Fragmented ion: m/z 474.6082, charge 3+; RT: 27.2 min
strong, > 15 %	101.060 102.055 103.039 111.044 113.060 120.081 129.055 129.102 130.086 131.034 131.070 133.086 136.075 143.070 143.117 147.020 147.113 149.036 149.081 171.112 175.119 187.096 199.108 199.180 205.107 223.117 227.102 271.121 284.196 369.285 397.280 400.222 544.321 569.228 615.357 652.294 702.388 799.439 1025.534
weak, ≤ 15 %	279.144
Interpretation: VALIPEPSAQQLR - confident
Chemical formula: C63H108N18O19 | Monoisotopic mass: 1420.8038 Da | Explained intensity: 31% | Cleavages seen: 8 of 12 | Observed mass: 1420.803 Da
Marked peaks: immonium E (102.055); a2 (143.117); b2 (171.112); y1 (175.119); b3 (284.196); a4 (369.285); b4 (397.280); y7++ (400.222); y4 (544.321); y5 (615.357); y6 (702.388); y7 (799.439); y9 (1025.534)

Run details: The biological material was derived from Homo sapiens. Experimental condition: material: high density lipoprotein (HDL) particles; clinical group: chronic heart failure, NYHA class IIIb; fraction: SCX salt step 10 mM; method: 2D SCX/RP LC-MS/MS, Q Exactive. Ion dissociation was performed by HCD.